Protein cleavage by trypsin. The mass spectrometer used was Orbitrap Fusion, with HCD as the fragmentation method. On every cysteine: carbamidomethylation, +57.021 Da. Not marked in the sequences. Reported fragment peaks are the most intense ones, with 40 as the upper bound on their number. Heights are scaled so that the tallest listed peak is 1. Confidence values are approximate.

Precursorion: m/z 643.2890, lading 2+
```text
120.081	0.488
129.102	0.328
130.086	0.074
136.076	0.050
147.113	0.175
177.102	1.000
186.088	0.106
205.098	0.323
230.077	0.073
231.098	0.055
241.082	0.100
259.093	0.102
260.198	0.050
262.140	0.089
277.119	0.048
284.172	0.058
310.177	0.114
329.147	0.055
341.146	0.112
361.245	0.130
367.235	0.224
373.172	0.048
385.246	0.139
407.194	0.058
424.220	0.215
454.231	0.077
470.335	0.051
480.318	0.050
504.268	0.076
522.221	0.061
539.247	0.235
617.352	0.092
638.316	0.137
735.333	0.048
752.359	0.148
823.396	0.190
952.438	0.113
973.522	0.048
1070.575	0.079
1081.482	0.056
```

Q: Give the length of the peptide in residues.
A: A total of 11 residues.

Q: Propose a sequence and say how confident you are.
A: GFEEANVDNYK
Assignment confidence: very high
Other candidates: none in contention

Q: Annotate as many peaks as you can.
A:
147.113 y(1) +K
310.177 y(2) +Y
424.220 y(3) +N
539.247 y(4) +D
638.316 y(5) +V
752.359 y(6) +N
823.396 y(7) +A
952.438 y(8) +E
1081.482 y(9) +E
205.098 b(2) +GF
129.102 y(1)-H2O
130.086 y(1)-NH3
407.194 y(3)-NH3
522.221 y(4)-NH3
735.333 y(6)-NH3
177.102 a(2)
186.088 internal AN
230.077 internal DN
231.098 internal EE-CO
241.082 internal EE-H2O
259.093 internal EE
277.119 internal FE
329.147 internal NVD
120.081 imm F
136.076 imm Y

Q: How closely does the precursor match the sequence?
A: Against the calculated m/z of 643.2884, the error is +0.9 ppm.

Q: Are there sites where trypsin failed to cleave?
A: No missed sites.

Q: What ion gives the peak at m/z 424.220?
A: At m/z 424.220 the ion is y(3), which denotes the last 3 residues (NYK), charge 1+.

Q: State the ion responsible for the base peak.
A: The annotation at m/z 177.102 is a(2), which stands for the first 2 residues (GF), charge 1+, minus CO.